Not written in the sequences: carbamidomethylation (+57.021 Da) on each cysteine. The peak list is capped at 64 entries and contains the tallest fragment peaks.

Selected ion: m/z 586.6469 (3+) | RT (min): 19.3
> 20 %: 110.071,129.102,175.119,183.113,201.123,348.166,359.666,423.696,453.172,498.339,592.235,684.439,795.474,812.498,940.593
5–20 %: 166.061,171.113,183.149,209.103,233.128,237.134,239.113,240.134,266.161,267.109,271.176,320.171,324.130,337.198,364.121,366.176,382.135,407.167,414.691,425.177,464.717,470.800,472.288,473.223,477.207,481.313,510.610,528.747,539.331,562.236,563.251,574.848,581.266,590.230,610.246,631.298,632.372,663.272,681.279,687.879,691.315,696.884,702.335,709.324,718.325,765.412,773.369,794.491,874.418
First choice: EVHEDAHKQVSPILR (prob. 98%)
Modifications: none
Theoretical neutral mass: 1756.9220 Da
Precursor mass error: -1.8 ppm
Matched intensity: 69%
Backbone bonds with an ion: 9 of 14
Labelled peaks:
- immonium H, 110.071
- y1, 175.119
- a2, 201.123
- int AH, 209.103
- int VH, 237.134
- int HE-CO, 239.113
- int HK, 266.161
- int HE, 267.109
- y2-NH3, 271.176
- int DAH, 324.130
- int AHK, 337.198
- b3-H2O, 348.166
- b3, 366.176
- int HED, 382.135
- int HEDA, 453.172
- b8-H2O^2, 464.717
- y8^2, 470.800
- b4-H2O, 477.207
- y4-NH3, 481.313
- y4, 498.339
- y13^3, 510.610
- b9-H2O^2, 528.747
- y9^2, 539.331
- y10^2, 574.848
- b5-H2O, 592.235
- b5, 610.246
- b6-H2O, 663.272
- b6, 681.279
- y6, 684.439
- y12-H2O^2, 687.879
- y12^2, 696.884
- y13^2, 765.412
- y7-H2O, 794.491
- y7-NH3, 795.474
- y7, 812.498
- y8, 940.593

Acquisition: Fragmentation type: HCD. Source: synthetic peptides.